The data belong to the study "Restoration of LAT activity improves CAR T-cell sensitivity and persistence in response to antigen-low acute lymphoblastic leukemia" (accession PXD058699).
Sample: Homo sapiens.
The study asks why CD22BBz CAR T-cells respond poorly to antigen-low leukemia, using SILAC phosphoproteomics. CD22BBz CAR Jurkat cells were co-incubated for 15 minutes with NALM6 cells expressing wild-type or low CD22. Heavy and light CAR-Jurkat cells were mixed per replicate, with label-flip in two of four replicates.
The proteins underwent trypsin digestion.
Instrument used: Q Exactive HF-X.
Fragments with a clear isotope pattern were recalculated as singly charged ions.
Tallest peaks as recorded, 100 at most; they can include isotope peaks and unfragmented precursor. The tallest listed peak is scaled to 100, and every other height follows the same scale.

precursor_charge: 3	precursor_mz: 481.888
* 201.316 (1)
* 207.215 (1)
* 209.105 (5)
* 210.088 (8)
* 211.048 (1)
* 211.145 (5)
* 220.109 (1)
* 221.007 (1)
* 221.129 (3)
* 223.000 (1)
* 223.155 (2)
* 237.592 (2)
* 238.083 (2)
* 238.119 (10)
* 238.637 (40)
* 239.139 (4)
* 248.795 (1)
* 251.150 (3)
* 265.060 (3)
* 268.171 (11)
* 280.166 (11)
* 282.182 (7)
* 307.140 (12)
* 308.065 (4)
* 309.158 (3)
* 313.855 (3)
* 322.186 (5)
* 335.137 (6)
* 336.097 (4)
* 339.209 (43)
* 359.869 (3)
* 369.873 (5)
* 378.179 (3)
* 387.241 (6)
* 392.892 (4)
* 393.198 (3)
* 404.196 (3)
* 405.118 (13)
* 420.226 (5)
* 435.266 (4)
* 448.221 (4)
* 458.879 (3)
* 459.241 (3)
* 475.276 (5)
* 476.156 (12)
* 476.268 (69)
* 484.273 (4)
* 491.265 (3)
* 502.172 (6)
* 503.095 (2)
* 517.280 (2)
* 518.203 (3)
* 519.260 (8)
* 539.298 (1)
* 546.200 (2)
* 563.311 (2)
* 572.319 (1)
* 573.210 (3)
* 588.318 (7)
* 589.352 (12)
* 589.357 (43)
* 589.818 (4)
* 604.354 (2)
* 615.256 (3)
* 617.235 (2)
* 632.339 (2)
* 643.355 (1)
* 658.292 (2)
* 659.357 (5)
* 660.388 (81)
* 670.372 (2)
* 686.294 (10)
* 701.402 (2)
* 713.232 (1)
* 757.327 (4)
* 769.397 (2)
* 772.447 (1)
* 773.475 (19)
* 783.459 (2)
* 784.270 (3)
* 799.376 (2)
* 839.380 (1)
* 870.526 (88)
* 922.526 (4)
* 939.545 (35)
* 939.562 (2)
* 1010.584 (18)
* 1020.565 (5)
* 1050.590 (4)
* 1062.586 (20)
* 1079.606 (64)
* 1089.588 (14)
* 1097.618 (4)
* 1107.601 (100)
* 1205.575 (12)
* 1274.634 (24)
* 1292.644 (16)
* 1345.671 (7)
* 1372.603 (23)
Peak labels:
| m/z | ion |
|---|---|
| 268.171 | y2 +SR(+6) |
| 339.209 | y3 +A |
| 476.268 | y4 +H |
| 238.637 | y4²⁺ |
| 589.352 | y5 +L |
| 660.388 | y6 +A |
| 773.475 | y7 +L |
| 387.241 | y7²⁺ |
| 870.526 | y8 +P |
| 519.260 | y9²⁺ +S(ph) |
| 1372.603 | y12 +PS(ph)A |
| 336.097 | b3 +APS(ph) |
| 784.270 | b7 |
| 322.186 | y3-NH3 |
| 459.241 | y4-NH3 |
| 939.545 | y9-H3PO4 |
| 1010.584 | y10-H3PO4 |
| 1274.634 | y12-H3PO4 |
| 238.119 | b3-H3PO4 |
| 309.158 | b4-H3PO4 |
| 476.156 | b5-H3PO4 |
| 573.210 | b6-H3PO4 |
| 686.294 | b7-H3PO4 |
| 757.327 | b8-H3PO4 |
| 209.105 | int(HA) |
| 211.145 | int(PL) |
| 223.155 | int(LH-CO) |
| 251.150 | int(LH) |
| 265.060 | int(PS(ph)) |
| 282.182 | int(PLA) |
| 503.095 | int(PS(ph)AS(ph)) |
| 713.232 | int(PS(ph)AS(ph)PL) |
| 239.139 | y4²⁺ 13C |
Candidates, best first:
#1 APS(ph)AS(ph)PLALHASR(+6) (0.99)
Formula: C49[13C]6H94N18O23P2
Calculated monoisotopic mass: 1442.6416 Da
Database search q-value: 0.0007
Protein: MICAL-like protein 1 (MICALL1, Q8N3F8)
Order taken from the database: P2-S3, S12-R13